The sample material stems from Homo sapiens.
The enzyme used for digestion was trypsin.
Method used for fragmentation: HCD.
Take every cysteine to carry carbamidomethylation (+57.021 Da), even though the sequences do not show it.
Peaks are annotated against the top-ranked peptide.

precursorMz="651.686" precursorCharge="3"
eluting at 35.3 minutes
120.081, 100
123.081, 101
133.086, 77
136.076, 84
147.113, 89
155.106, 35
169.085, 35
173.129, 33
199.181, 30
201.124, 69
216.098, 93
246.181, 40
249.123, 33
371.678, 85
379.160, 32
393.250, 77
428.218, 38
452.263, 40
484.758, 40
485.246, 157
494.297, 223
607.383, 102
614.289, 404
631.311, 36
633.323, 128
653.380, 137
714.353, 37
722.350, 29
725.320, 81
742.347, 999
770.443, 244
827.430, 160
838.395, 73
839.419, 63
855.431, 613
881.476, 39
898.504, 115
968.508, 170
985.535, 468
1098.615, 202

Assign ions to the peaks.
120.081 = Imm-F, 136.076 = Imm-Y, 147.113 = y1, 173.129 = int. LS-CO, 201.124 = int. LS, 216.098 = int. SQ, 246.181 = y2, 249.123 = int. TF, 371.678 = b6 2+, 379.160 = int. SQY, 393.250 = y3, 428.218 = b7 2+, 484.758 = b8 2+, 485.246 = b4, 494.297 = y4, 607.383 = y5, 614.289 = b5, 714.353 = a6, 725.320 = b6-NH3, 742.347 = b6, 770.443 = y6, 827.430 = a7, 855.431 = b7, 881.476 = y7-NH3, 898.504 = y7, 968.508 = b8, 985.535 = y8, 1098.615 = y9

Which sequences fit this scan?
  [Carbamyl]-GRDLEQILSQYITFVK (high, 99%)

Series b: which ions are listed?
b4, b5, b6, b7 and b8.

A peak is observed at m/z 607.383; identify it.
The identity of the m/z 607.383 peak is y5: the last 5 residues (ITFVK), charge 1+.

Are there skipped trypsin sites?
1, on the C-terminal side of R2.